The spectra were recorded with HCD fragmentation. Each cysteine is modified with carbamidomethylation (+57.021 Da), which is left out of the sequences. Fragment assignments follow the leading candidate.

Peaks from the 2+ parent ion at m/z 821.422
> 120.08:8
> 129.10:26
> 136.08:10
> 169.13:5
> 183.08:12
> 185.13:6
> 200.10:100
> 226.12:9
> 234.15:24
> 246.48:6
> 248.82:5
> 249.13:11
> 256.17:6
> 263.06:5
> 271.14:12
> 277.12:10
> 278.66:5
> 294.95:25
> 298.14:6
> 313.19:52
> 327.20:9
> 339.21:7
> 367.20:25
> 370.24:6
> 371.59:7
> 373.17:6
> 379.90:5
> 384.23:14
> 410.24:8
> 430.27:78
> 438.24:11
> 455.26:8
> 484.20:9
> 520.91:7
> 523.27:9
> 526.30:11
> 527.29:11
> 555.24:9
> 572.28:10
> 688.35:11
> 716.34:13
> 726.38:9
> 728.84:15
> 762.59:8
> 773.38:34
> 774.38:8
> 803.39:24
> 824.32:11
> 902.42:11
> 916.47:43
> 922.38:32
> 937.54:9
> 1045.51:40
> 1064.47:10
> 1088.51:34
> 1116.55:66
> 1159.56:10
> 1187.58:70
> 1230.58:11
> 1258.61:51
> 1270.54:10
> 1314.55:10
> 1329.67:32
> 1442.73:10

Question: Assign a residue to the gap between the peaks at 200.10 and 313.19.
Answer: A gap of 113.09 fits leucine or isoleucine (L/I), residue mass 113.08.

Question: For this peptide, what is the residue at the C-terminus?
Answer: Lysine, i.e. K.

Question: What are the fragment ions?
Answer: 234.15 (y2), 430.27 (y4), 688.35 (y6), 803.39 (y7), 916.47 (y8), 1045.51 (y9), 523.27 (y9++), 1116.55 (y10), 1187.58 (y11), 1258.61 (y12), 1329.67 (y13), 1442.73 (y14), 200.10 (b2), 313.19 (b3), 384.23 (b4), 455.26 (b5), 526.30 (b6), 726.38 (b8), 129.10 (y1-H2O), 183.08 (b2-NH3), 367.20 (b4-NH3), 438.24 (b5-NH3), 185.13 (int. LA), 256.17 (int. LAA), 327.20 (int. LAAA)

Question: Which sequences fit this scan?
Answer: AQLAAAAEIDEEPVSK (prob. 99%)

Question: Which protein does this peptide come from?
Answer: Nascent polypeptide-associated complex subunit alpha (NACA, Q13765), residues 51 to 66.

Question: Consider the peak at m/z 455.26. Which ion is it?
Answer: m/z 455.26: b5, the first 5 residues (AQLAA), charge 1+.